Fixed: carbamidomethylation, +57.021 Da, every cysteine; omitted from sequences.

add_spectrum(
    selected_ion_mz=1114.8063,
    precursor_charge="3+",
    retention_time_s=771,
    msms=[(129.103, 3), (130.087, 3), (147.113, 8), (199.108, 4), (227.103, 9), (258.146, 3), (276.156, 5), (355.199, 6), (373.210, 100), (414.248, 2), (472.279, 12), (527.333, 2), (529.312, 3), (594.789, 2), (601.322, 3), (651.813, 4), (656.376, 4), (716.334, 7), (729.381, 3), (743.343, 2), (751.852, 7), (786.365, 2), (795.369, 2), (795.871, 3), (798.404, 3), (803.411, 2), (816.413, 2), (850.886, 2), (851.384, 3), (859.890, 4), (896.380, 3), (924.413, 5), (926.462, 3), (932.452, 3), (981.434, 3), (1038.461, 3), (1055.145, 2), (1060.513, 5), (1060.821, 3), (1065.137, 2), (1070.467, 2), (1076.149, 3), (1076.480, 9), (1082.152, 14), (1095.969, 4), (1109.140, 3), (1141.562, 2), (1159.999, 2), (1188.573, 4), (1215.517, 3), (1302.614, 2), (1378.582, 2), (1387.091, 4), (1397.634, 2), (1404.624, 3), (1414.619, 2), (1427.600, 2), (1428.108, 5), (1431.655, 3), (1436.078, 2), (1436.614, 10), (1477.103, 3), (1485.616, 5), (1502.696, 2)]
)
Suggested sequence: RKELEM[+15.9949]EQQNEASEENNDQQS[+79.9663]QEVPEK (confident)
Modifications: oxidation on M6 and phosphorylation on S21
Molecular formula: C129H209N40O60PS
Monoisotopic mass: 3341.3991 Da
Precursor mass error: -0.6 ppm
Share of listed intensity explained: 88%
Cleavages seen: 24 of 26
Protein's organism: Homo sapiens
Precursor neutral mass: 3341.397 Da
Ion assignments: 147.113 y1, 276.156 y2, 373.210 y3, 472.279 y4, 601.322 y5, 729.381 y6, 896.380 y7, 414.248 b3, 527.333 b4, 656.376 b5, 803.411 b6, 932.452 b7, 1060.513 b8, 1188.573 b9, 594.789 b9^2, 1302.614 b10, 651.813 b10^2, 1431.655 b11, 716.334 b11^2, 1502.696 b12, 751.852 b12^2, 795.369 b13^2, 859.890 b14^2, 924.413 b15^2, 981.434 b16^2, 1038.461 b17^2, 1095.969 b18^2, 1159.999 b19^2, 1436.078 b23^2, 1485.616 b24^2, 129.103 y1-18, 130.087 y1-17, 258.146 y2-18, 355.199 y3-18, 798.404 y7-98, 926.462 y8-98, 1397.634 y12-98, 743.343 b12-17^2, 786.365 b13-18^2, 850.886 b14-18^2, 851.384 b14-17^2, 1215.517 b20-17^2, 1387.091 b23-98^2, 1436.614 b24-98^2, 1477.103 b24-17^2, 1082.152 precursor-98^3, 1109.140 precursor-17^3, 199.108 PE-28 internal, 227.103 PE internal, 795.871 b13^2 iso1

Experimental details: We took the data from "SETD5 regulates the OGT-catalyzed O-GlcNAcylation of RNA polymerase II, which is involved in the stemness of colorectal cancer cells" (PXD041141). Sample organism: Homo sapiens. Recorded for this sample: strain: HEK293T; material: cells, anti-FLAG immunoprecipitate (SETD5 gel band); genotype: Flag-SETD5 and OGT overexpression; treatment: Thiamet-G (OGA inhibitor); extract: anti-FLAG immunoprecipitation, in-gel tryptic digest. Digestion of the proteins employed trypsin. Run on Orbitrap Fusion Lumos, fragmented with HCD.